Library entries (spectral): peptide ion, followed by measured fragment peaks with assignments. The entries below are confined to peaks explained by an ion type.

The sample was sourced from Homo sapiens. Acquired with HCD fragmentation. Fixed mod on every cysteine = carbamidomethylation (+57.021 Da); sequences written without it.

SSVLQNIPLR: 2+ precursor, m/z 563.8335
    740.441; 100 <y6+>
    853.526; 87 <y7+>
    385.256; 75 <y3+>
    612.383; 72 <y5+>
    256.129; 65 <b3-H2O+>
    274.140; 32 <b3+>
    175.119; 20 <y1+>
    498.340; 18 <y4+>
    723.417; 16 <y6-NH3+>
    952.595; 13 <y8+>
    368.231; 11 <y3-NH3+>
    242.151; 10 <int LQ>
    175.072; 9 <b2+>
    387.226; 8 <b4+>
    183.150; 7 <int IP-CO>
    185.165; 4 <int VL-CO>
    356.193; 4 <int LQN>
    147.077; 4 <a2+>
    213.160; 4 <int VL>
    427.268; 3 <y7++>
    370.727; 3 <y6++>
    836.504; 3 <y7-NH3+>
    228.136; 3 <int NI>
    211.144; 3 <int IP>
    157.062; 3 <b2-H2O+>
    187.109; 3 <int SV>
    288.204; 3 <y2+>
    742.410; 2 <b7+>
Probability correct: 99%

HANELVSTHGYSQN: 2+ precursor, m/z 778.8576
    209.103; 100 <b2+>
    110.072; 66 <imm(H)>
    770.848; 40 <precursor-NH3++ isotope>
    664.339; 39 <b6+>
    770.348; 36 <precursor-NH3++>
    181.108; 34 <a2+>
    523.752; 28 <b10++>
    893.382; 28 <y8+>
    1348.613; 26 <y12+>
    216.098; 23 <int SQ>
    712.831; 21 <b13++>
    565.270; 20 <b5+>
    452.189; 20 <b4+>
    605.286; 19 <b11++>
    648.803; 19 <b12++>
    704.324; 18 <b13-NH3++>
    305.136; 17 <b3-H2O+>
    705.288; 16 <y6+>
    703.830; 16 <b13-H2O++>
    640.301; 16 <b12-NH3++>
    769.849; 15 <precursor-H2O++>
    1209.554; 14 <b11+>
    1419.628; 14 <y13+>
    348.151; 13 <y3+>
    261.118; 13 <y2+>
    1105.529; 13 <y10+>
    993.443; 12 <y9+ isotope>
    992.444; 11 <y9+>
    1331.571; 11 <y12-NH3+>
    243.107; 11 <y2-H2O+>
    989.473; 11 <b9+>
    323.145; 10 <b3+>
    1046.493; 10 <b10+>
    852.413; 9 <b8+>
    331.124; 9 <y3-NH3+>
    639.793; 9 <b12-H2O++>
    636.344; 5 <a6+>
    568.232; 5 <y5+>
    221.091; 5 <int GY>
    244.092; 5 <y2-NH3+>
    1234.565; 5 <y11+>
    876.338; 5 <y8-NH3+>
    806.335; 5 <y7+>
    834.410; 4 <b8-H2O+>
    1402.615; 4 <y13-NH3+>
    971.469; 4 <b9-H2O+>
    751.371; 4 <b7+>
    537.274; 4 <a5+>
    515.242; 4 <b10-NH3++>
    647.303; 3 <b6-NH3+>
    1216.575; 3 <y11-H2O+>
Probability correct: 99%